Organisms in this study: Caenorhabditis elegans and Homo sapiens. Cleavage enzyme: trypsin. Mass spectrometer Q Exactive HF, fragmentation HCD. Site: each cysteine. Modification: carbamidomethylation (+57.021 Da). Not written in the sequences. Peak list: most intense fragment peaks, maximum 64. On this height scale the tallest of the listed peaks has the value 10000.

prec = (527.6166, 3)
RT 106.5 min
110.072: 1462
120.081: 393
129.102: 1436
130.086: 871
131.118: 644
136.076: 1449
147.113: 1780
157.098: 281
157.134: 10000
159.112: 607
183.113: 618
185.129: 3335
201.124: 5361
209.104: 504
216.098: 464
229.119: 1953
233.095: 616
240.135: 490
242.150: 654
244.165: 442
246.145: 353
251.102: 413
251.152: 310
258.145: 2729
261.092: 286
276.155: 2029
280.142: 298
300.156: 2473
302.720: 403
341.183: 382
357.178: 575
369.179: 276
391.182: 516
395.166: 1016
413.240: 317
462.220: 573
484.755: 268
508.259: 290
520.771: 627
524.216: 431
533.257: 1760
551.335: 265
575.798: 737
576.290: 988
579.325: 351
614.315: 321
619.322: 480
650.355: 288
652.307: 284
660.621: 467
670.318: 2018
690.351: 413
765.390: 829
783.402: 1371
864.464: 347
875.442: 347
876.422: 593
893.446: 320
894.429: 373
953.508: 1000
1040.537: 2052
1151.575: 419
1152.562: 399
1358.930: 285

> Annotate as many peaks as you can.
mz,ion
147.113,y(1) +K
276.155,y(2) +E
391.182,y(3) +D
462.220,y(4) +A
533.257,y(5) +A
670.318,y(6) +H
783.402,y(7) +L
953.508,y(9) +GI
1040.537,y(10) +S
520.771,y(10)(2+)
185.129,b(2) +AL
300.156,b(3) +D
413.240,b(4) +L
129.102,y(1)-18
130.086,y(1)-17
258.145,y(2)-18
652.307,y(6)-18
765.390,y(7)-18
1151.575,y(11)-17
575.798,y(11)-18(2+)
576.290,y(11)-17(2+)
690.351,y(13)-17(2+)
157.134,a(2)
201.124,int(LD-28)
209.104,int(HA)
216.098,int(QS)
229.119,int(LD)
242.150,int(LQ)
251.152,int(LH)
280.142,int(HAA)
357.178,int(DLQ)
395.166,int(HAAD)
110.072,imm. H

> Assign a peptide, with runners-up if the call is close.
ALDLQSGILHAADEK
Match confidence: 0.99